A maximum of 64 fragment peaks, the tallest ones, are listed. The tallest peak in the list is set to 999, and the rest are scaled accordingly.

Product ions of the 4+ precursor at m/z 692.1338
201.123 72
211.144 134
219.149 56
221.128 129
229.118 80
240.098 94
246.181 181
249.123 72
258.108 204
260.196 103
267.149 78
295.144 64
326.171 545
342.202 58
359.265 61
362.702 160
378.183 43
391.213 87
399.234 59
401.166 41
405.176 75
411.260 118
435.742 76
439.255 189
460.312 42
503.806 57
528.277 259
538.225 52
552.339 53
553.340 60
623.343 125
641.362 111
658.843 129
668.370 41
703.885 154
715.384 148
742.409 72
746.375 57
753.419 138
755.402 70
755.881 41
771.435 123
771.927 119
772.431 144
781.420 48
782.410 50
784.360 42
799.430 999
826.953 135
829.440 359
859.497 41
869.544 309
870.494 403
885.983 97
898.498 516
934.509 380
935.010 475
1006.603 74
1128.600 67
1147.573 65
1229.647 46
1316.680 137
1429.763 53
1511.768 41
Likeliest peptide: RIEELTGVPIDIISTGPDRNETIVK
Confidence in the match: 99%
Modifications: none
Mass error: +3.3 ppm
Intensity explained: 68%
Bond coverage: 17 of 24
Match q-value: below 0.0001
From protein: Adenylosuccinate synthetase (purA, B6EMQ2)
Protein positions: 408-432
Stretches of unproven order: R1-E3, G16-D18, R19-E21, V24-K25
Fragment ions: internal-IS 201.123; internal-PI 211.144; internal-ID 229.118; y2 246.181; internal-PID 326.171; internal-IDI 342.202; y3 359.265; b6-H2O 2+ 362.702; b7-H2O 2+ 391.213; b3 399.234; internal-PIDI 439.255; y4 460.312; b4 528.277; internal-PIDII 552.339; y17 3+ 623.343; b5 641.362; y12 2+ 658.843; y13 2+ 715.384; b6 742.409; a7 771.435; y14 2+ 771.927; y14 2+ isotope 772.431; b7-H2O 781.420; b7-NH3 782.410; b7 799.430; y15 2+ 829.440; y7 859.497; y16 2+ 885.983; b8 898.498; y17 2+ 934.509; y17 2+ isotope 935.010; y10 1128.600; y11 1229.647; y12 1316.680; y13 1429.763

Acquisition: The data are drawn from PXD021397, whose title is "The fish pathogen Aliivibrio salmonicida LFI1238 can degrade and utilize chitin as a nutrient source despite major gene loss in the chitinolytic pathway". Material from Aliivibrio salmonicida LFI1238 was analysed. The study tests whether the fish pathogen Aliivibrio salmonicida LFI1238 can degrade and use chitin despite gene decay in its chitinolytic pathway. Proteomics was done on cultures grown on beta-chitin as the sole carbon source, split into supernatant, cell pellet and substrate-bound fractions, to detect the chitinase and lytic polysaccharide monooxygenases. Conditions of this sample: strain: LFI1238; medium: minimal medium with 1% beta-chitin as sole carbon source; time: mid-exponential phase. Digestion of the proteins employed trypsin. Acquired on Q Exactive with HCD.